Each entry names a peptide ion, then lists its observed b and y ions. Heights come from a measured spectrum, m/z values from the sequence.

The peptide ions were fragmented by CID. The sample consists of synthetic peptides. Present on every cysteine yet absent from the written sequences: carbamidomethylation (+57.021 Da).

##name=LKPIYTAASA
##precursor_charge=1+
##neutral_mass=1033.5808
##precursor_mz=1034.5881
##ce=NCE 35
m/z  intensité  attribution
339.239  0.020  b3
583.272  0.050  y6
615.386  0.090  b5
716.434  0.120  b6
787.471  0.430  b7
793.409  0.580  y8
858.508  1.000  b8
921.504  0.050  y9
945.540  0.940  b9
$$$$

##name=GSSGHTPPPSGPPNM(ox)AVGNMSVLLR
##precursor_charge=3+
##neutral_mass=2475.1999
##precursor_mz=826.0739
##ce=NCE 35
m/z  intensité  attribution
288.203  0.030  y2
289.114  0.010  b4
359.718  0.010  y6^2+
401.287  0.110  y3
409.693  0.010  b9^2+
426.173  0.050  b5
453.209  0.010  b10^2+
481.720  0.040  b11^2+
500.355  0.090  y4
527.221  0.270  b6
530.303  0.040  y10^2+
578.773  0.010  b13^2+
587.388  0.160  y5
603.820  0.020  y11^2+
624.274  0.100  b7
635.794  0.070  b14^2+
709.312  0.330  b15^2+
718.428  0.120  y6
721.326  0.050  b8
744.830  0.230  b16^2+
757.895  1.000  y14^2+
786.405  0.630  y15^2+
794.365  0.580  b17^2+
818.379  0.050  b9
832.471  0.120  y7
878.448  0.080  y17^2+
879.897  0.080  b19^2+
889.492  0.890  y8
905.411  0.180  b10
926.974  0.090  y18^2+
945.417  0.220  b20^2+
962.433  0.340  b11
975.500  0.770  y19^2+
988.561  0.380  y9
1026.024  0.090  y20^2+
1038.467  0.140  b22^2+
1059.598  0.250  y10
1095.009  0.070  b23^2+
1151.551  0.140  b24^2+
1166.580  0.020  y23^2+
1206.633  0.070  y11
1210.096  0.010  y24^2+
1320.676  0.020  y12
1417.729  0.060  y13
$$$$

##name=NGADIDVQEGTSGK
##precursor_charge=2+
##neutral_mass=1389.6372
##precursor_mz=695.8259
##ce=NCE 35
m/z  intensité  attribution
243.109  0.090  b3
291.166  0.080  y3
358.136  0.210  b4
392.214  0.040  y4
449.235  0.150  y5
471.220  0.130  b5
517.262  0.010  y10^2+
578.278  0.190  y6
586.247  0.100  b6
610.294  0.040  y12^2+
638.804  0.050  y13^2+
685.315  0.110  b7
706.337  0.250  y7
805.405  0.240  y8
813.374  0.060  b8
920.432  1.000  y9
942.416  0.060  b9
999.438  0.020  b10
1033.516  0.280  y10
1100.485  0.040  b11
1148.543  0.420  y11
1187.517  0.020  b12
1219.580  0.040  y12
$$$$

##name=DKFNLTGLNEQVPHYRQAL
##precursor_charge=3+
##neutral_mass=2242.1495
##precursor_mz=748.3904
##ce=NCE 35
m/z  intensité  attribution
244.129  0.030  b2
391.198  0.070  b3
394.214  0.070  y6^2+
442.741  0.300  y7^2+
487.299  0.100  y4
492.275  0.030  y8^2+
505.241  0.030  b4
556.304  0.030  y9^2+
566.785  0.040  b10^2+
618.325  0.110  b5
620.825  0.010  y10^2+
630.815  0.030  b11^2+
650.362  0.150  y5
677.847  0.090  y11^2+
680.349  0.090  b12^2+
719.372  0.070  b6
728.875  0.040  b13^2+
734.389  0.040  y12^2+
762.900  0.180  y13^2+
776.394  0.010  b7
787.421  0.070  y6
797.405  0.040  b14^2+
813.423  0.580  y14^2+
869.965  0.210  y15^2+
878.936  0.020  b15^2+
884.474  1.000  y7
889.478  0.050  b8
926.987  0.360  y16^2+
956.987  0.010  b16^2+
983.542  0.090  y8
1000.521  0.620  y17^2+
1003.521  0.040  b9
1021.016  0.020  b17^2+
1056.535  0.030  b18^2+
1111.601  0.020  y9
1132.563  0.030  b10
1240.643  0.010  y10
1260.622  0.040  b11
1354.686  0.010  y11
1359.690  0.090  b12
$$$$

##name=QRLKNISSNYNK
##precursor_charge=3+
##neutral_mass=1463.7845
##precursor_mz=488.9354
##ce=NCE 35
m/z  intensité  attribution
147.113  0.020  y1
261.156  0.050  y2
263.677  0.040  b4^2+
285.167  0.060  b2
320.698  0.100  b5^2+
356.667  0.010  y6^2+
377.240  0.270  b6^2+
398.251  0.230  b3
413.209  0.040  y7^2+
420.756  0.070  b7^2+
424.219  0.060  y3
464.272  0.020  b8^2+
470.230  0.010  y8^2+
521.294  0.080  b9^2+
526.346  0.390  b4
534.278  0.020  y9^2+
538.262  0.100  y4
590.820  0.050  y10^2+
602.825  0.060  b10^2+
625.294  0.450  y5
640.389  0.080  b5
659.847  0.490  b11^2+
668.870  0.180  y11^2+
712.326  1.000  y6
753.473  0.030  b6
825.410  0.180  y7
939.453  0.040  y8
$$$$

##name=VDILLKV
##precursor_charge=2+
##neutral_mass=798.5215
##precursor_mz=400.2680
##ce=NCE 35
m/z  intensité  attribution
118.086  0.080  y1
215.103  0.470  b2
246.181  0.160  y2
293.220  0.100  y5^2+
328.187  0.270  b3
341.729  0.380  b6^2+
350.734  0.050  y6^2+
359.265  0.370  y3
441.271  0.190  b4
472.349  0.570  y4
554.355  0.480  b5
585.433  1.000  y5
682.450  0.450  b6
700.460  0.190  y6
$$$$